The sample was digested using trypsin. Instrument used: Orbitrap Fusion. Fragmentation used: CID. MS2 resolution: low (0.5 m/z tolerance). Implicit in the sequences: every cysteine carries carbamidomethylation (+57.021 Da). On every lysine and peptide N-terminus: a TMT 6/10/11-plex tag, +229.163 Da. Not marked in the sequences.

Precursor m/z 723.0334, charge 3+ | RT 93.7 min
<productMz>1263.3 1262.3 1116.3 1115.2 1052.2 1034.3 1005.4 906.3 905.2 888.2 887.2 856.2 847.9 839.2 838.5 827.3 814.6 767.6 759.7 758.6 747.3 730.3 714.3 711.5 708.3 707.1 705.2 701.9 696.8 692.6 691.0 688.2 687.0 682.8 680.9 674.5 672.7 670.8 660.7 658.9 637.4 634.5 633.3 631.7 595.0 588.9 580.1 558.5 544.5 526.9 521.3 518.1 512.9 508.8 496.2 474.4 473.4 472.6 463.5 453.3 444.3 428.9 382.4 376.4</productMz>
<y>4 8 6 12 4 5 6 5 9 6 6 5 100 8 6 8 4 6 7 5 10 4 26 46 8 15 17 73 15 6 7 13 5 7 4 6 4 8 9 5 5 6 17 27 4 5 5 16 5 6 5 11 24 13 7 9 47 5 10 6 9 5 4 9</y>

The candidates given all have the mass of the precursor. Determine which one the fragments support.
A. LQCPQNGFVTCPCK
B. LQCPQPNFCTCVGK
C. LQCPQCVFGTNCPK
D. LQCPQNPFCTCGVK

Choice C, LQCPQCVFGTNCPK. For the b and y ions, the match counts are 4 for A, 4 for B, 12 for C and 4 for D.

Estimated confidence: 99%
Explained peaks:
m/z 847.9: b12²⁺
m/z 701.9: b10-H2O²⁺
m/z 473.4: y2
m/z 631.7: b8²⁺
m/z 633.3: y3
m/z 558.5: b7²⁺
m/z 508.8: b6²⁺
m/z 518.1: y7-H2O²⁺ or y7-NH3²⁺
m/z 747.3: y4
m/z 660.7: b9²⁺
m/z 905.2: y6
m/z 376.4: y1
m/z 474.4: y2 13C
m/z 526.9: y7²⁺
m/z 634.5: y3 13C
m/z 906.3: y6 13C
m/z 730.3: y4-NH3